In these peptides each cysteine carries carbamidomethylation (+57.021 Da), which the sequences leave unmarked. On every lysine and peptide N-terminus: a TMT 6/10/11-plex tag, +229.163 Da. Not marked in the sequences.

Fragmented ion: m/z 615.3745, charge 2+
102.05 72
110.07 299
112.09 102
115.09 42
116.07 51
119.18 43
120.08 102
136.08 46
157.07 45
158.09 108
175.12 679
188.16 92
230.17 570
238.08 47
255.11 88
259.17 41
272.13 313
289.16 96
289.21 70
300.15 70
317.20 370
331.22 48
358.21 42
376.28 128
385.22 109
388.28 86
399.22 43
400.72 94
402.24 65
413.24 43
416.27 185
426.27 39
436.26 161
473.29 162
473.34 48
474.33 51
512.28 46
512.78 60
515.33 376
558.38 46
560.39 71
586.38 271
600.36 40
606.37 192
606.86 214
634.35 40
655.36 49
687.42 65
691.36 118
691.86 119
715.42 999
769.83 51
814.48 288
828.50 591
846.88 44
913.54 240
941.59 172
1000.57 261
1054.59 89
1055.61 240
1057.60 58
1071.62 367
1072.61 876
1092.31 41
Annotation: 175.12 (y1); 289.16 (y2); 402.24 (y3); 515.33 (y4); 814.48 (y7); 913.54 (y8); 317.20 (b1); 416.27 (b2); 473.29 (b3); 586.38 (b4); 715.42 (b5); 828.50 (b6); 941.59 (b7); 158.09 (y1-NH3); 272.13 (y2-NH3); 385.22 (y3-NH3); 399.22 (y7-NH3++); 289.21 (a1); 388.28 (a2); 558.38 (a4); 687.42 (a5); 606.37 (prec-H2O++); 606.86 (prec-NH3++); 300.15 (internal-GLE); 413.24 (internal-GLEI); 102.05 (Imm-E); 112.09 (Imm-R-NH3); 230.17 (whole tag)
Best match: SVGLEIINR
Probability correct: 99%
Also possible: none
Chemical formula: C51[13C]4H97N14[15N]O16; Share of listed intensity explained: 62%; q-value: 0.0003; Observed mass: 1228.734 Da; Order not fixed by the main ion series: none

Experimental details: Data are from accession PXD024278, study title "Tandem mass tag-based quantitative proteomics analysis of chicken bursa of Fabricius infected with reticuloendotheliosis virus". The sample originates from Gallus gallus. The digest was prepared with trypsin. Measured on Q Exactive Plus (HCD).